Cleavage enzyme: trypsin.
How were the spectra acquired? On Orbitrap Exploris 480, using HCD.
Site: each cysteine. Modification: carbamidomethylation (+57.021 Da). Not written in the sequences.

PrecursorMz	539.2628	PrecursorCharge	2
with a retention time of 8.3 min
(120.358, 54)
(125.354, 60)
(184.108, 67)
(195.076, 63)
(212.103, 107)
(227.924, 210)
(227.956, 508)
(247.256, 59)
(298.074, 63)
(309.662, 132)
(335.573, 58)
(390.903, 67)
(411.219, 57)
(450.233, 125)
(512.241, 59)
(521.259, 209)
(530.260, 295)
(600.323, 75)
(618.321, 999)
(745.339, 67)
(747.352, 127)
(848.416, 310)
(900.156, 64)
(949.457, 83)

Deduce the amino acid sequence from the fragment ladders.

Since the precursor at m/z 539.2628 has charge 2+, its neutral mass is 1076.511 Da.

The y series is read from the C-terminus and starts from water plus a proton (19.018):
y 450.233: +431.215 = an unread stretch
y 521.259: +71.026 = A
y 618.321: +97.062 = P
y 747.352: +129.031 = E
y 848.416: +101.064 = T
y 949.457: +101.041 = T
Remaining mass between the last y ion and MH+: 128.06 = Q

These steps get as far as QTTEPA[gap 431.215], leaving the gaps open.

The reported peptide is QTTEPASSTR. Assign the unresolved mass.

431.215 Da is SSTR, whose residues add up to 431.213.
Calculated mass 1076.510 Da; observed 1076.511 Da.

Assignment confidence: 99%
What each peak is:
- 450.233: y4
- 521.259: y5 +A
- 618.321: y6 +P
- 309.662: y6++
- 747.352: y7 +E
- 848.416: y8 +T
- 949.457: y9 +T
- 212.103: b2-H2O
- 530.260: precursor-H2O++